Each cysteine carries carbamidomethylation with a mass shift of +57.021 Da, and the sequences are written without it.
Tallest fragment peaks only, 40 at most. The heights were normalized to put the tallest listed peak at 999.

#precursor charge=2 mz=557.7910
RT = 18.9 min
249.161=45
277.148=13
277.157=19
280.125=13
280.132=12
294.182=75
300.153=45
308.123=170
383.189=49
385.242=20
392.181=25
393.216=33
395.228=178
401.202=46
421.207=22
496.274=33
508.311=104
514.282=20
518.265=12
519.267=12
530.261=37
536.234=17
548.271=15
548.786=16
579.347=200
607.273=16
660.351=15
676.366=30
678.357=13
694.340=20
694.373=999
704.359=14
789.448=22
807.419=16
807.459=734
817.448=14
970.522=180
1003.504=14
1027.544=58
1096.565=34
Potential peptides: {"SGYIDALTFK": "99%"}
Modified residues: none
Formula: C52H79N11O16
Calculated mass: 1113.5706 Da
Precursor mass error: -2.8 ppm
Intensity explained: 87%
Backbone bonds with an ion: 8 of 9
Protein's organism: Akkermansia muciniphila
Neutral mass: 1113.567 Da
Peak assignments:
y(2)-NH3+ 277.16
a(3)+ 280.13
y(2)+ 294.18
int. IDA 300.15
b(3)+ 308.12
int. YID 392.18
y(3)+ 395.23
int. DALT 401.20
b(4)+ 421.21
y(4)+ 508.31
b(5)+ 536.23
precursor-H2O++ 548.79
y(5)+ 579.35
b(6)+ 607.27
y(6)-H2O+ 676.37
y(6)+ 694.37
y(7)-H2O+ 789.45
y(7)+ 807.46
y(8)+ 970.52
y(9)+ 1027.54

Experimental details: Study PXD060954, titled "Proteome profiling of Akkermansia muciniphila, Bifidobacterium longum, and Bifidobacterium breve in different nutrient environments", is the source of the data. Material from Akkermansia muciniphila ATCC BAA-835 was analysed. The sample: strain: ATCC BAA-835; treatment: monoculture; medium: BHI base medium; material: cell pellet; time: 24 h. The proteins were cleaved with trypsin. Note that the instrument was timsTOF Pro.